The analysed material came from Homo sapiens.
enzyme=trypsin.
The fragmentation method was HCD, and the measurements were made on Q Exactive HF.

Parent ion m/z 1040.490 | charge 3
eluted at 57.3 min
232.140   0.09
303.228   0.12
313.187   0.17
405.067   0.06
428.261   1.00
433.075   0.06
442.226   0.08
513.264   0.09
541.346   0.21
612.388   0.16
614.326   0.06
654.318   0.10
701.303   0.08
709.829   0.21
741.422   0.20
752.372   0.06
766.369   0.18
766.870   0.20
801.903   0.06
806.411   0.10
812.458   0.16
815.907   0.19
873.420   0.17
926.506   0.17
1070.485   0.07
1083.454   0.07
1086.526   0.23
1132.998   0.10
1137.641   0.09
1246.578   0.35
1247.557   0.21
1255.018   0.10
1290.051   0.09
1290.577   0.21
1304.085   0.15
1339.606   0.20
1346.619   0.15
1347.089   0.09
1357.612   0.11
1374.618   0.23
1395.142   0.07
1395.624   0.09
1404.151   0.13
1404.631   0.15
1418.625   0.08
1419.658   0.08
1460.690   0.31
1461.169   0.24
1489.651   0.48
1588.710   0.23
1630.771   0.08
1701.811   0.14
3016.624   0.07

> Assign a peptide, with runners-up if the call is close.
1. AQLEALTEHC[+57.0215]HQLVDQC[+57.0215]C[+57.0215]NAEALPVGR, probability 99%

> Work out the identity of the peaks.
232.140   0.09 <y2>
303.228   0.12 <none>
313.187   0.17 <b3>
405.067   0.06 <none>
428.261   1.00 <y4>
433.075   0.06 <none>
442.226   0.08 <b4>
513.264   0.09 <b5>
541.346   0.21 <y5>
612.388   0.16 <y6>
614.326   0.06 <none>
654.318   0.10 <none>
701.303   0.08 <b12-NH3++>
709.829   0.21 <b12++>
741.422   0.20 <y7>
752.372   0.06 <none>
766.369   0.18 <b13++>
766.870   0.20 <b13++ iso1>
801.903   0.06 <none>
806.411   0.10 <none>
812.458   0.16 <y8>
815.907   0.19 <b14++>
873.420   0.17 <b15++>
926.506   0.17 <y9>
1070.485   0.07 <none>
1083.454   0.07 <none>
1086.526   0.23 <y10>
1132.998   0.10 <none>
1137.641   0.09 <none>
1246.578   0.35 <y11>
1247.557   0.21 <y21++>
1255.018   0.10 <none>
1290.051   0.09 <b22++>
1290.577   0.21 <b11>
1304.085   0.15 <y22++>
1339.606   0.20 <y23++>
1346.619   0.15 <b23++>
1347.089   0.09 <none>
1357.612   0.11 <y12-NH3>
1374.618   0.23 <y12>
1395.142   0.07 <b24++>
1395.624   0.09 <y24-NH3++>
1404.151   0.13 <y24++>
1404.631   0.15 <none>
1418.625   0.08 <b12>
1419.658   0.08 <none>
1460.690   0.31 <y25++>
1461.169   0.24 <none>
1489.651   0.48 <y13>
1588.710   0.23 <y14>
1630.771   0.08 <b14>
1701.811   0.14 <y15>
3016.624   0.07 <none>

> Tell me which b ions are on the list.
b3, b4, b5, b11, b12, b13, b14, b15, b22, b23 and b24.

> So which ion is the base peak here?
The peak at m/z 428.261 is assigned to y4, which represents the last 4 residues (PVGR), charge 1+.

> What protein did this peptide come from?
Sulfotransferase 4A1 (SULT4A1, Q9BR01), residues 221 to 247.

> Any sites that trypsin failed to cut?
It has none.